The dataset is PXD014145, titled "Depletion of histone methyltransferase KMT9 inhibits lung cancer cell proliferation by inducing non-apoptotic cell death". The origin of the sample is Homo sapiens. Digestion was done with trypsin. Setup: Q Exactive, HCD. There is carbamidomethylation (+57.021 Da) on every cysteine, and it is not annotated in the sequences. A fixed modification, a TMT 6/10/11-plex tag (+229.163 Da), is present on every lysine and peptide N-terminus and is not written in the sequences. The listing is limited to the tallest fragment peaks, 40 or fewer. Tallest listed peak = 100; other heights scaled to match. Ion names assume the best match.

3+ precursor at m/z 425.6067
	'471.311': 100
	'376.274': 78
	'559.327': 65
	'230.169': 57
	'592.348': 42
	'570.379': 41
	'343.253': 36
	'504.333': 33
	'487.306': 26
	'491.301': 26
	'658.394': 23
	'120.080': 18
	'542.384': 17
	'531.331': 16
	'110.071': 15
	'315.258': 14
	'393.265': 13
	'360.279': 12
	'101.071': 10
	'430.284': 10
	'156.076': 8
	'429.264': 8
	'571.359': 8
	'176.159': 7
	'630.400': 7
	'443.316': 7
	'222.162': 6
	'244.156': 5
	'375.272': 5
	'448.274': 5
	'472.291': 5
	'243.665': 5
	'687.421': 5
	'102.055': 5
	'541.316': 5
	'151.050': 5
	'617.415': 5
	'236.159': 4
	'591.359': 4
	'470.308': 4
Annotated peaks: 376.274: y1; 491.301: y2; 592.348: y3; 343.253: b1; 471.311: b2; 570.379: b3; 687.421: y4-H2O; 315.258: a1; 443.316: a2; 542.384: a3; 101.071: imm. Q; 230.169: whole tag
Candidate: IQVLTDK
ID confidence: probable
Competing matches: LQVLTDK [unlikely]
Modified residues: only the fixed ones; Theoretical neutral mass: 1273.8011 Da; Matched intensity: 56%; Cleavages seen: 6 of 6; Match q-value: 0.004; Residues whose order the peaks leave open: none